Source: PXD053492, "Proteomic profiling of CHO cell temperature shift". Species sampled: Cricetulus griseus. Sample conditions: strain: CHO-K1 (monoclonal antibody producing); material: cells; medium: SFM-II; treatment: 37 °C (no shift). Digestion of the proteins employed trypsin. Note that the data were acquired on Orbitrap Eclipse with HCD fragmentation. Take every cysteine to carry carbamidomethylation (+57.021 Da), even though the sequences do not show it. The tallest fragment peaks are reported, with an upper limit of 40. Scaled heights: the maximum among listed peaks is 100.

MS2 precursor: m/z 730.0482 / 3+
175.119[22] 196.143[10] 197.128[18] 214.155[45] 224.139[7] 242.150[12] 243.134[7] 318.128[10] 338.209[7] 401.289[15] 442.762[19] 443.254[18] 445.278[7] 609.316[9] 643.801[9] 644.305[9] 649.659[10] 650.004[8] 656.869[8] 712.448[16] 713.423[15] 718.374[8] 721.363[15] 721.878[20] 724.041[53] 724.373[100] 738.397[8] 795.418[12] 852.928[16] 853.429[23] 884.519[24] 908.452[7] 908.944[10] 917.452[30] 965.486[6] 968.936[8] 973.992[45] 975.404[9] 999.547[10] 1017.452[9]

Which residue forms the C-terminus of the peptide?
Residue: lysine (K).

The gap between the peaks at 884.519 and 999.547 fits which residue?
The gap equals 115.028 and corresponds to aspartate (D), which has a residue mass of 115.027.

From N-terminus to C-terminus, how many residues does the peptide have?
The peptide is 19 residues long.

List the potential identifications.
1) QILEDNYGQKDPDKVAQVK: 99%

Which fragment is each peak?
445.278 y4, 884.519 y8, 442.762 y8^2, 999.547 y9 +D, 656.869 y12^2 +GQK, 738.397 y13^2 +Y, 795.418 y14^2 +N, 852.928 y15^2 +D, 917.452 y16^2 +E, 973.992 y17^2 +L, 242.150 b2 +QI, 908.452 y16-H2O^2, 908.944 y16-NH3^2, 965.486 y17-NH3^2, 224.139 b2-H2O, 338.209 b3-NH3, 643.801 b11-H2O^2, 644.305 b11-NH3^2, 214.155 a2, 724.041 prec-H2O^3, 724.373 prec-NH3^3, 243.134 internal LE, 853.429 y15^2 isotope

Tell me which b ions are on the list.
b2.

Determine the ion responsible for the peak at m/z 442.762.
That peak, m/z 442.762, is y8^2: the last 8 residues (PDKVAQVK), charge 2+.

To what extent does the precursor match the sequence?
Calculation gives m/z 730.0463, hence an error of +2.6 ppm.

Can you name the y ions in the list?
y4, y8, y9, y12, y13, y14, y15, y16 and y17.